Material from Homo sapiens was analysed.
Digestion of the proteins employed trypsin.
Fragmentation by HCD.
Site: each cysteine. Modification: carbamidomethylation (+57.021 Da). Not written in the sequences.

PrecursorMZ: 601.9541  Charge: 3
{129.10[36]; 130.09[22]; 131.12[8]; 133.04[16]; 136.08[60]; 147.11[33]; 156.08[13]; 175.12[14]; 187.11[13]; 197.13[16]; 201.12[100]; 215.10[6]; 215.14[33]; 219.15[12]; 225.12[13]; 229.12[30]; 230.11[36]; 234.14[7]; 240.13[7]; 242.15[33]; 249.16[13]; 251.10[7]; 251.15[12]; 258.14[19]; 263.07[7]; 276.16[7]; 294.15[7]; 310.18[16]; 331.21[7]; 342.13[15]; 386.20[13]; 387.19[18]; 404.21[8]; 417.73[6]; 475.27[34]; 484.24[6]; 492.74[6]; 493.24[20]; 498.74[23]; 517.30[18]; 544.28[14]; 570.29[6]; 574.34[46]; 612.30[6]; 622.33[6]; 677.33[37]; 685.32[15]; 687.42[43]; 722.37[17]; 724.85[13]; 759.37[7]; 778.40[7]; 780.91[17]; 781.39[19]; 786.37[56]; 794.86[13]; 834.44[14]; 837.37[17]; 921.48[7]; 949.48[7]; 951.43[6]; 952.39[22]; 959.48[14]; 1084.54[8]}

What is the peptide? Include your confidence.
EIIHVLM[Oxidation]DCCLQEK, confident

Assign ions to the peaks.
{"y1": 147.11, "y2": 276.16, "y3": 404.21, "y4": 517.30, "y5": 677.33, "y6": 837.37, "y7": 952.39, "y1-H2O": 129.10, "y1-NH3": 130.09, "y2-H2O": 258.14, "y3-H2O": 386.20, "y3-NH3": 387.19, "b2-H2O": 225.12, "b4-H2O": 475.27, "b5-H2O": 574.34, "b6-H2O": 687.42, "b7-H2O": 834.44, "b7-H2O++": 417.73, "b8-H2O": 949.48, "a2": 215.14, "immonium C(cam)": 133.04}

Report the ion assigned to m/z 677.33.
m/z 677.33 is labelled y5, which refers to the last 5 residues (CLQEK), charge 1+.

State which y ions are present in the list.
y1, y2, y3, y4, y5, y6 and y7.